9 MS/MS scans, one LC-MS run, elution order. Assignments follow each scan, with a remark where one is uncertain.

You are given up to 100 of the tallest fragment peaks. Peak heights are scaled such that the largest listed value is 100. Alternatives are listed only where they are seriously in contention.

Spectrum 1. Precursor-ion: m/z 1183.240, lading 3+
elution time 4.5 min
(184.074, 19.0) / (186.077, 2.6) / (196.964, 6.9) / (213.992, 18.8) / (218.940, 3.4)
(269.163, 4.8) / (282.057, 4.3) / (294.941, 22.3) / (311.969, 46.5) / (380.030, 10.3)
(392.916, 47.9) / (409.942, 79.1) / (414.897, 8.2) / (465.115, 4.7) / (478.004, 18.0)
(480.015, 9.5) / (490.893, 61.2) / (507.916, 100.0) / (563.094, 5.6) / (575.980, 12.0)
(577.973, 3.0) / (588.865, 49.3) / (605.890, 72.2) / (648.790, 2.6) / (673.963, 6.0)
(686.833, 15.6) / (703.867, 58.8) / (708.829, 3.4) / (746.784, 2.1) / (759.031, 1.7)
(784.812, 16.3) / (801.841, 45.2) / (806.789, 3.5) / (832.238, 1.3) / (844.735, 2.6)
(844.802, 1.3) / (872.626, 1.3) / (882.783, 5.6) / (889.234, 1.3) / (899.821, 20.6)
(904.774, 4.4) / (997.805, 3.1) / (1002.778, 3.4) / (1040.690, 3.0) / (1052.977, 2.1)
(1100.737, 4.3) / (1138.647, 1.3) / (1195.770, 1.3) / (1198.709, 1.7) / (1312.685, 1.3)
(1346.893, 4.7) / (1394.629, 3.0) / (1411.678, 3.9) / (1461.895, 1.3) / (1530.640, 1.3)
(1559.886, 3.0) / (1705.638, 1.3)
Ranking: no reliable match
Observed mass: 3546.698 Da

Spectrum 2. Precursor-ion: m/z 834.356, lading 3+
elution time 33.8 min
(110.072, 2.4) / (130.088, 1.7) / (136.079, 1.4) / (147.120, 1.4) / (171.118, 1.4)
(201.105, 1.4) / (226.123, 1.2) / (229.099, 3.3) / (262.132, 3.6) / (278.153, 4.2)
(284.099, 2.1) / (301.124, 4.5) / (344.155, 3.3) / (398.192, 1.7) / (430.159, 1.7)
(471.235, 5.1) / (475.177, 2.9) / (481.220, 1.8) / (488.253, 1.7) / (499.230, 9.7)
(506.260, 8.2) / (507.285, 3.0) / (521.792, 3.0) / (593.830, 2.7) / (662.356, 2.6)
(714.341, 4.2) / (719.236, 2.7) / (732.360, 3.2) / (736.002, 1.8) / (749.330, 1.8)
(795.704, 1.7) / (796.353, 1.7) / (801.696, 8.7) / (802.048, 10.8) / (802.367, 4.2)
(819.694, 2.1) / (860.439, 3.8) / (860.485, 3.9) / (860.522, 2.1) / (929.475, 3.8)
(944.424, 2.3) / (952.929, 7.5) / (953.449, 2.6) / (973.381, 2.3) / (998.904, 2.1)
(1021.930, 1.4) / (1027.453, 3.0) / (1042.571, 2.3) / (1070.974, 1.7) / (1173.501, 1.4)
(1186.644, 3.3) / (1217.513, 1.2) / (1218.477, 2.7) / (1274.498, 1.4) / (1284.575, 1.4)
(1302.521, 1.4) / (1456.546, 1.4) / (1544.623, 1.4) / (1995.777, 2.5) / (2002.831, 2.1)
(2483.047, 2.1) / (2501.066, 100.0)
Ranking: {"TPYHPMMDEDGSLS[Phospho]PTRPFDK": 0.80, "TPYHPMMDEDGSLSPT[Phospho]RPFDK": 0.10}
Positional isomers that this scan does not fully resolve.
Observed mass: 2500.046 Da
Assigned peaks under the best match: immonium H at 110.072; y1-NH3+ at 130.088; b3-H2O+ at 344.155; a4+ at 471.235; b4-H2O+ at 481.220; y4-H2O+ at 488.253; b4+ at 499.230; y4+ at 506.260; y9-H3PO4++ at 521.792; y5+ at 662.356; int PMMDED at 719.236; p-H3PO4+++ at 801.696; y7+ at 860.439; y8-H3PO4+ at 929.475; y17-H3PO4++ at 952.929; b8+ at 973.381; y8+ at 1027.453; y9-H3PO4+ at 1042.571; y11-H3PO4+ at 1186.644; b11+ at 1274.498; y11+ at 1284.575; b17+ at 1995.777; y17+ at 2002.831

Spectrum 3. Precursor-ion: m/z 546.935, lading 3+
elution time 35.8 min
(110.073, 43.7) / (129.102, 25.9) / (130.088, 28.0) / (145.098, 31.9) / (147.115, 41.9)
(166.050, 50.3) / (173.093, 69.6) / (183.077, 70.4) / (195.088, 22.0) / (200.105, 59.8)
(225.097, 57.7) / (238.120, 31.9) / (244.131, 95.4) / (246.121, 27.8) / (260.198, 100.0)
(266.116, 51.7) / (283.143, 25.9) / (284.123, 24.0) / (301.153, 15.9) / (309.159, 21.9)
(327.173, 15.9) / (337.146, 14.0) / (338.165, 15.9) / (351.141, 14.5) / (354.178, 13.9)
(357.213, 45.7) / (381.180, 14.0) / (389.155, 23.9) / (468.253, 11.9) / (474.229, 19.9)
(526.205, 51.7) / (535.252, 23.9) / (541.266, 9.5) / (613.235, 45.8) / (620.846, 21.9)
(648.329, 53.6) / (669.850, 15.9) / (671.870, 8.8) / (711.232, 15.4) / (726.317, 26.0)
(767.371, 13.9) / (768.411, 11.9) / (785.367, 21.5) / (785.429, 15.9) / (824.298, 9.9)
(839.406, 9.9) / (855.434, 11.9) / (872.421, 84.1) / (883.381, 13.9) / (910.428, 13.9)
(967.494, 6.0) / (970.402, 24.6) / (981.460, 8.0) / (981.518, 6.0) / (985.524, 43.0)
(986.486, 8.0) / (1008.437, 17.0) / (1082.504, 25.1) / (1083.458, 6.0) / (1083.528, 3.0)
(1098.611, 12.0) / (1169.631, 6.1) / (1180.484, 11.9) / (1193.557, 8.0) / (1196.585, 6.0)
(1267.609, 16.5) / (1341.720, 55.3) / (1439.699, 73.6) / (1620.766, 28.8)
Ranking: {"AQTAALISHGS[Phospho]FDLK": 0.99}
Calculated mass: 1637.7814 Da; Observed mass: 1637.783 Da; Residues the ladder does not order: A1-Q2, H9-D13
Assigned peaks: immonium H at 110.073; y1-H2O+ at 129.102; y1-NH3+ at 130.088; int TA-CO at 145.098; y1+ at 147.115; int TA at 173.093; b2-NH3+ at 183.077; int HG at 195.088; b2+ at 200.105; int TAA at 244.131; y2+ at 260.198; b3-H2O+ at 283.143; b3-NH3+ at 284.123; b3+ at 301.153; b4-H2O+ at 354.178; y3-H2O+ at 357.213; p-NH3+++ at 541.266; y12-H3PO4++ at 620.846; y6-H3PO4+ at 648.329; y8-H3PO4+ at 872.421; y7+ at 883.381; y8+ at 970.402; y9-H3PO4+ at 985.524; y10-H3PO4+ at 1098.611; y11-H3PO4+ at 1169.631; y10+ at 1196.585; y11+ at 1267.609; y13-H3PO4+ at 1341.720; y13+ at 1439.699

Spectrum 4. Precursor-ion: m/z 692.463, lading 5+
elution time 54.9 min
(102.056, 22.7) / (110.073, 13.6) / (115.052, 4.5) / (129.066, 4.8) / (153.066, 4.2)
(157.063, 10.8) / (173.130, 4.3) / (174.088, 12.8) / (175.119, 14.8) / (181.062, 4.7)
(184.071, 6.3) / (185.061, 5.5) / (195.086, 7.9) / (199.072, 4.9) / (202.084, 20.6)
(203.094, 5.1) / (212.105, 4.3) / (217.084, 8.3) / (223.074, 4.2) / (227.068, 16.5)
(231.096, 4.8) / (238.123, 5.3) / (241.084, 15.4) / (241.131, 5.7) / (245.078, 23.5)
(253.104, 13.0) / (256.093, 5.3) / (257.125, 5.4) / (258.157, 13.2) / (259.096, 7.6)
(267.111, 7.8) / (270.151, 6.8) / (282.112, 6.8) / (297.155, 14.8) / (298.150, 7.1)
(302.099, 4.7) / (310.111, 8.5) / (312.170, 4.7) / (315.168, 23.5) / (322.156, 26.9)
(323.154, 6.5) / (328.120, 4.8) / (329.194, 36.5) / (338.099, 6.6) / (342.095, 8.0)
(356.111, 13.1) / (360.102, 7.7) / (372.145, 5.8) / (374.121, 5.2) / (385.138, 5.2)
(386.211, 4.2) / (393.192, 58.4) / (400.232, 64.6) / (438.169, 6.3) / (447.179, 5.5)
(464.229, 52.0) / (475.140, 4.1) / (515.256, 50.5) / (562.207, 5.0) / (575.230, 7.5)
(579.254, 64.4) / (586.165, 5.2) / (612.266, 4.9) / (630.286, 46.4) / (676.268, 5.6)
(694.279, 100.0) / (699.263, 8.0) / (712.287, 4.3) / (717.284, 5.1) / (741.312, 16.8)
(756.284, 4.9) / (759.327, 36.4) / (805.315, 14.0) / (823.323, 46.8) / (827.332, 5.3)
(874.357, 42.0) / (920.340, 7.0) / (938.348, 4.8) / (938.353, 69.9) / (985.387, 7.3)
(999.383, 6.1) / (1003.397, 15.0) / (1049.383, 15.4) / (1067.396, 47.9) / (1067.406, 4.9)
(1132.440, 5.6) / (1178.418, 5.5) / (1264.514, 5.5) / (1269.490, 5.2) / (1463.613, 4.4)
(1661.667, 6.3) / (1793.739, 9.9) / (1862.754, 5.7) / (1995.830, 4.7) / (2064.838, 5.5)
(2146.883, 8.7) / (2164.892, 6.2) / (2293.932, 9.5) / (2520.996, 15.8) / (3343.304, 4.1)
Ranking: {"NSIAGHGHDHDHGQDTGGS[Phospho]NSTEEDEDDAAM[Oxidation]R": 0.45, "NSIAGHGHDHDHGQDTGGSNS[Phospho]TEEDEDDAAM[Oxidation]R": 0.30, "NSIAGHGHDHDHGQDT[Phospho]GGSNSTEEDEDDAAM[Oxidation]R": 0.10, "NSIAGHGHDHDHGQDTGGSNST[Phospho]EEDEDDAAM[Oxidation]R": 0.10}
Positional isomers that this scan does not fully resolve.
Observed mass: 3457.279 Da
Assigned peaks under the best match: immonium E at 102.056; immonium H at 110.073; int GG at 115.052; int AG at 129.066; y2-NH3++ at 153.066; a2+ at 174.088; y1+ at 175.119; b2-H2O+ at 184.071; int GH at 195.086; int DT-H2O at 199.072; b2+ at 202.084; int DT at 217.084; int ED-H2O at 227.068; int TE at 231.096; int ED at 245.078; y2-CH4SO+ at 258.157; b3-H2O+ at 297.155; int DDA at 302.099; b3+ at 315.168; y2+ at 322.156; y3-CH4SO+ at 329.194; int DED-H2O at 342.095; int EED-H2O at 356.111; int DED at 360.102; int EED at 374.121; b4+ at 386.211; y3+ at 393.192; y4-CH4SO+ at 400.232; y4+ at 464.229; y5-CH4SO+ at 515.256; y5+ at 579.254; y6-CH4SO+ at 630.286; y6-H2O+ at 676.268; y6+ at 694.279; y7-CH4SO+ at 759.327; y7-H2O+ at 805.315; y7+ at 823.323; y8-CH4SO+ at 874.357; y8-H2O+ at 920.340; y8+ at 938.353; y9-CH4SO+ at 1003.397; y9-H2O+ at 1049.383; y9+ at 1067.396; y10-CH4SO+ at 1132.440; y10-H2O+ at 1178.418; b25-H3PO4++ at 1269.490; b14+ at 1463.613; b16-H2O+ at 1661.667; b18+ at 1793.739; b19-H3PO4+ at 1862.754; b22-H3PO4+ at 2164.892; b23-H3PO4+ at 2293.932

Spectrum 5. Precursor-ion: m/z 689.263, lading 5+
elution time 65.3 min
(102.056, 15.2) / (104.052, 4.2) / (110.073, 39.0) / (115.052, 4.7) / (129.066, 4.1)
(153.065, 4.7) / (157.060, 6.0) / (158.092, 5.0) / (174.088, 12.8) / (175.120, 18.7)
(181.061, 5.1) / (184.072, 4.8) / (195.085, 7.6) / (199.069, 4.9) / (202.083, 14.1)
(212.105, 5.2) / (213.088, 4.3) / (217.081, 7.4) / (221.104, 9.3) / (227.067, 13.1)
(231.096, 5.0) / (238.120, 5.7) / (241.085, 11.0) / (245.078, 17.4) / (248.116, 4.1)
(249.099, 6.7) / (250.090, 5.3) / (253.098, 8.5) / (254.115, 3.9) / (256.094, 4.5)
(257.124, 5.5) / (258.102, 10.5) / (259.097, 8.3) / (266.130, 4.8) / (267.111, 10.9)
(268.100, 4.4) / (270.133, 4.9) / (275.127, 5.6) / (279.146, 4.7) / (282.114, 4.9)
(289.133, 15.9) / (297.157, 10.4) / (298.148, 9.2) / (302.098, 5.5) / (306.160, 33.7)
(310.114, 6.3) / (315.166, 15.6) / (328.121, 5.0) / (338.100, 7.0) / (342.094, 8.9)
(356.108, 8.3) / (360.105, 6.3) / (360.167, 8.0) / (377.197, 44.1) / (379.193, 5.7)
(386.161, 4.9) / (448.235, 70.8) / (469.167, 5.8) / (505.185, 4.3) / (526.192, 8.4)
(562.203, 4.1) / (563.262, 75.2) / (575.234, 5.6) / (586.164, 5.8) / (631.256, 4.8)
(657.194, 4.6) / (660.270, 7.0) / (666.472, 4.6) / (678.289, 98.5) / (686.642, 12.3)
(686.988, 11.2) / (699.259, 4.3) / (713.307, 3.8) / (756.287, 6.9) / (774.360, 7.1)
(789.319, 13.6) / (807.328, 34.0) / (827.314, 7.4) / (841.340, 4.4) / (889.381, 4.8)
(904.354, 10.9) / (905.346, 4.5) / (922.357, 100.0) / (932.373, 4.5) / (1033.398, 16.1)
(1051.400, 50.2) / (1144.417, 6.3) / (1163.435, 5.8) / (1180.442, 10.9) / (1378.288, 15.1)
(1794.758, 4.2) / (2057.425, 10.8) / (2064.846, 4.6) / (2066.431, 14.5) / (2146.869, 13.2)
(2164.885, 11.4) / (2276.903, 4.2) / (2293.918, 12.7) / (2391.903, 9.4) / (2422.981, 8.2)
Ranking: {"NSIAGHGHDHDHGQDTGGS[Phospho]NSTEEDEDDAAMR": 0.30, "NSIAGHGHDHDHGQDTGGSNS[Phospho]TEEDEDDAAMR": 0.30, "NSIAGHGHDHDHGQDT[Phospho]GGSNSTEEDEDDAAMR": 0.20, "NSIAGHGHDHDHGQDTGGSNST[Phospho]EEDEDDAAMR": 0.05}
Positional isomers that this scan does not fully resolve.
Observed mass: 3441.279 Da
Assigned peaks under the best match: immonium E at 102.056; immonium M at 104.052; immonium H at 110.073; int AG at 129.066; y1-NH3+ at 158.092; a2+ at 174.088; y1+ at 175.120; b2-H2O+ at 184.072; b2+ at 202.083; int TE-H2O at 213.088; int DT at 217.081; int ED-H2O at 227.067; int TE at 231.096; int ED at 245.078; y2-NH3+ at 289.133; b3-H2O+ at 297.157; int DDA at 302.098; y2+ at 306.160; int GHD at 310.114; b3+ at 315.166; int DED-H2O at 342.094; int DED at 360.105; y3-NH3+ at 360.167; y3+ at 377.197; y4+ at 448.235; y5+ at 563.262; b12-NH3++ at 631.256; y6-H2O+ at 660.270; y6+ at 678.289; b8+ at 774.360; y7-H2O+ at 789.319; y7+ at 807.328; b9+ at 889.381; y8-H2O+ at 904.354; y8+ at 922.357; y9-H2O+ at 1033.398; y9+ at 1051.400; y10+ at 1180.442; b22-H3PO4+ at 2164.885; b23-H3PO4+ at 2293.918; b23+ at 2391.903; b24-H3PO4+ at 2422.981

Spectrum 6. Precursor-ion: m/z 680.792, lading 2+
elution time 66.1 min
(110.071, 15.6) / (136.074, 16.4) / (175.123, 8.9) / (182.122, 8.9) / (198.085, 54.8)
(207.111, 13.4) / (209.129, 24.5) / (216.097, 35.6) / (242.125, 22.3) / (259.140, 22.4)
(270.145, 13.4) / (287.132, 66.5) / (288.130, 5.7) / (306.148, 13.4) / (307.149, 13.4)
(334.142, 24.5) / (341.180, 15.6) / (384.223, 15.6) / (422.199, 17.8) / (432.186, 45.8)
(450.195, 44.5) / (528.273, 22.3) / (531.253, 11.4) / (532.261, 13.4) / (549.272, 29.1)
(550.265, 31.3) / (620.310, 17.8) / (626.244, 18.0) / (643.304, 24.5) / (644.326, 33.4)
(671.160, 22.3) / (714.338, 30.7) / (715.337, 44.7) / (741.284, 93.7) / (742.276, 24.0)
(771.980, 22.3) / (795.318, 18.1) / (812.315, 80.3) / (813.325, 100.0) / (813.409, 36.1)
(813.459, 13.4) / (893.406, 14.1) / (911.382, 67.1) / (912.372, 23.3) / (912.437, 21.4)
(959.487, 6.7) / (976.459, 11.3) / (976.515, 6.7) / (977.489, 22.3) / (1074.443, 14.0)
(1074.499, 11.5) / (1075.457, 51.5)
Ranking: no confident match
Observed mass: 1359.569 Da

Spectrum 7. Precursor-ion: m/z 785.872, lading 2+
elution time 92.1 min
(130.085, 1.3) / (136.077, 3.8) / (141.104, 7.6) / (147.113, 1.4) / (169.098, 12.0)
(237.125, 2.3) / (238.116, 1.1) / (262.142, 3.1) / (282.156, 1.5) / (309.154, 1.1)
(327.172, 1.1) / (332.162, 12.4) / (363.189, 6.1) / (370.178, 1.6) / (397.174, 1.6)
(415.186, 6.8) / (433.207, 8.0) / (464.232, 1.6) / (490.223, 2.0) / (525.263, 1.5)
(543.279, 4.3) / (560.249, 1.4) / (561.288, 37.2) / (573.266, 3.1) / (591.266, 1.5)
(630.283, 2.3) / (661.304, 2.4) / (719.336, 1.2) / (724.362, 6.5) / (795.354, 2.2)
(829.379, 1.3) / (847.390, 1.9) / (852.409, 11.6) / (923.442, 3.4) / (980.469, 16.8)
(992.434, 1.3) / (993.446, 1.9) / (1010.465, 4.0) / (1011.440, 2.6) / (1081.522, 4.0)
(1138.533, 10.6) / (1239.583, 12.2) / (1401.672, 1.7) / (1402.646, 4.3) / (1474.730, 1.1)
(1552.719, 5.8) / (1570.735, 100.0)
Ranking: not identified
Observed mass: 1569.729 Da

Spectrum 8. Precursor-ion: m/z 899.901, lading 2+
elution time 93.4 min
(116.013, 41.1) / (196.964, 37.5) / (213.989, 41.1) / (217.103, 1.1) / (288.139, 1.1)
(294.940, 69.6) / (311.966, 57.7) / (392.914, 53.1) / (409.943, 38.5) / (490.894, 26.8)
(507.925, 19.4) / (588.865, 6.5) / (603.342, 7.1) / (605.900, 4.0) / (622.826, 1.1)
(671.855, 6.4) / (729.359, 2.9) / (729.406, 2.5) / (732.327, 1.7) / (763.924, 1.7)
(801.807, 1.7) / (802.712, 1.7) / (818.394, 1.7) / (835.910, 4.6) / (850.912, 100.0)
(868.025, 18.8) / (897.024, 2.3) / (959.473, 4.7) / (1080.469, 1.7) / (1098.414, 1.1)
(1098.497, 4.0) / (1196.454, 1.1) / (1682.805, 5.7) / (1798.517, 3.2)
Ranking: unidentified
Observed mass: 1797.787 Da

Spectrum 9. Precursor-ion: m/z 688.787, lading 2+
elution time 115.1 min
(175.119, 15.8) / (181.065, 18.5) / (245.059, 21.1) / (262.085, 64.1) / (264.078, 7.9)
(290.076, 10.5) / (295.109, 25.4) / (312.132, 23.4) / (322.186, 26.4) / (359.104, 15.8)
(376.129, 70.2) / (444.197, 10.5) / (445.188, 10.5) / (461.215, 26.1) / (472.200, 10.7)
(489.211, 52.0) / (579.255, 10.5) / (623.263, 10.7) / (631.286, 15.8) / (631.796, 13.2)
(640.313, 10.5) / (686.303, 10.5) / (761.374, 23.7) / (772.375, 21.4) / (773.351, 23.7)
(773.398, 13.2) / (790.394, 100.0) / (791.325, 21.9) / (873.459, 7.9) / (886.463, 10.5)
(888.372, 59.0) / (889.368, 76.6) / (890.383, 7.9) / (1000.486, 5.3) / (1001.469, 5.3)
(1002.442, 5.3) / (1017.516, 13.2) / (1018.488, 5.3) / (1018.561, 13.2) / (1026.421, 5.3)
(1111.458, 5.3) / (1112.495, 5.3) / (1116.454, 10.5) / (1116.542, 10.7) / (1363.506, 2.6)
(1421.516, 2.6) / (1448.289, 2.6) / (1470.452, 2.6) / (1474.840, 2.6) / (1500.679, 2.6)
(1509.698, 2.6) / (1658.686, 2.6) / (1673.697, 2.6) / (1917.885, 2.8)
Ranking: {"NM[Oxidation]NLPNTSS[Phospho]FR": 0.45, "NM[Oxidation]NLPNTS[Phospho]SFR": 0.35, "NM[Oxidation]NLPNT[Phospho]SSFR": 0.20}
Positional isomers that this scan does not fully resolve.
Observed mass: 1375.559 Da
Assigned peaks under the best match: y1+ at 175.119; b2-NH3+ at 245.059; b2+ at 262.085; b3-CH4SO+ at 312.132; y2+ at 322.186; b3-NH3+ at 359.104; b3+ at 376.129; a4+ at 461.215; b4+ at 489.211; y9-H3PO4+ at 1017.516

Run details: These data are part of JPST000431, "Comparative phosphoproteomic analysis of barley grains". The study asks how abscisic acid signalling through protein phosphorylation changes during after-ripening, when barley seed dormancy is lost. Phosphoproteomes of embryos from barley grains were compared. Sample conditions: organism: Hordeum vulgare; material: seed embryo; extract: phosphopeptide enrichment (HAMMOC). Digestion enzyme: trypsin. Acquisition was done on TripleTOF 5600.